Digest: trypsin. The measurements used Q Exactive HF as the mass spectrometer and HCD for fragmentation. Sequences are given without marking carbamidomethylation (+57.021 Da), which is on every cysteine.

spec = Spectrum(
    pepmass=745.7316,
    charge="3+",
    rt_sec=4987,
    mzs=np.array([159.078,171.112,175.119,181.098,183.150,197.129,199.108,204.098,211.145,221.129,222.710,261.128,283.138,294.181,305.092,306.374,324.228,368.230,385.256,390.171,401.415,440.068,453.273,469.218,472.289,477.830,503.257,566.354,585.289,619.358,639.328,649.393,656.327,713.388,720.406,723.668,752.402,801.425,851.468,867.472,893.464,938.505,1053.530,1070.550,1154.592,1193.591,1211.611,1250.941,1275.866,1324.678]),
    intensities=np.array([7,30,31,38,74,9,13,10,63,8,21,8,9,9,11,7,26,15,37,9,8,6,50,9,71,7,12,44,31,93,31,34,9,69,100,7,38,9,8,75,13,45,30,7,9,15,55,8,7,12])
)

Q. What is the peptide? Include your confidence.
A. PLLELM(+15.99)PTLGTDAFTFSPIR (99%)

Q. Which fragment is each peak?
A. 159.078: internal-GT | 171.112: internal-LG | 175.119: y1 | 181.098: internal-PT-H2O | 183.150: a2 | 199.108: internal-PT | 211.145: b2 | 261.128: internal-LM(+15.99) | 324.228: b3 | 368.230: y3-NH3 | 385.256: y3 | 390.171: internal-ELM(+15.99) | 453.273: b4 | 472.289: y4 | 503.257: internal-LELM(+15.99) | 566.354: b5 | 585.289: internal-PTLGTD | 619.358: y5 | 649.393: b6-CH4SO | 713.388: b6 | 720.406: y6 | 867.472: y7 | 938.505: y8 | 1053.530: y9 | 1154.592: y10 | 1193.591: y11-H2O | 1211.611: y11 | 1324.678: y12

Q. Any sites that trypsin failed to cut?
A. No missed cleavages.

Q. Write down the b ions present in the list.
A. b2, b3, b4, b5 and b6.